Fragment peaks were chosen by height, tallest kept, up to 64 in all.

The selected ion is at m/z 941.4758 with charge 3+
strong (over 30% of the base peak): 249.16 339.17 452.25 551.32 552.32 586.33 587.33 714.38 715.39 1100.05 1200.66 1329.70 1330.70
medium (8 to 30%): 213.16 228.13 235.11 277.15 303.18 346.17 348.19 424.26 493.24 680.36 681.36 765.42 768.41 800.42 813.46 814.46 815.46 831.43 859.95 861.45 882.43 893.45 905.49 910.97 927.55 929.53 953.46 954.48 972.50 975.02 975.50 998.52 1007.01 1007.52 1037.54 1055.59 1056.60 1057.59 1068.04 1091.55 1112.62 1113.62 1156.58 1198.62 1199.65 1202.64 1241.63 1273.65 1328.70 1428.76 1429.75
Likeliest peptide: YISFLWQVADLGSSLNM[+15.9949]PPLRDGAR, probability 90%
Modifications: oxidation on M17
Elemental formula: C127H196N34O37S
Error: -5.9 ppm
Explained intensity: 21%
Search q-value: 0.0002
Protein: Ubiquitin carboxyl-terminal hydrolase 9X (USP9X, Q93008)
Location: 1017-1041
Taxon: Homo sapiens
Measured neutral mass: 2821.406 Da
Fragment annotation:
249.16: a2
277.15: b2
303.18: y3
346.17: b3-H2O
493.24: b4-H2O
768.41: y15-CH4SO(2+)
800.42: y15(2+)
861.45: y17-CH4SO(2+)
893.45: y17(2+)
1007.01: y19(2+)
1007.52: y19(2+) isotope
1037.54: b8
1068.04: y20-CH4SO(2+)
1091.55: b9-NH3
1100.05: y20(2+)
1156.58: y21(2+)
1273.65: y23(2+)

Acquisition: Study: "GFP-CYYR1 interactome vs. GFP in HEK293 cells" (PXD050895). This one is from Homo sapiens. Sample conditions: strain: HEK293; material: cell lysate; extract: GFP-Trap affinity pull-down. Digestion enzyme: trypsin. Acquisition details: instrument Q Exactive HF-X, fragmentation HCD.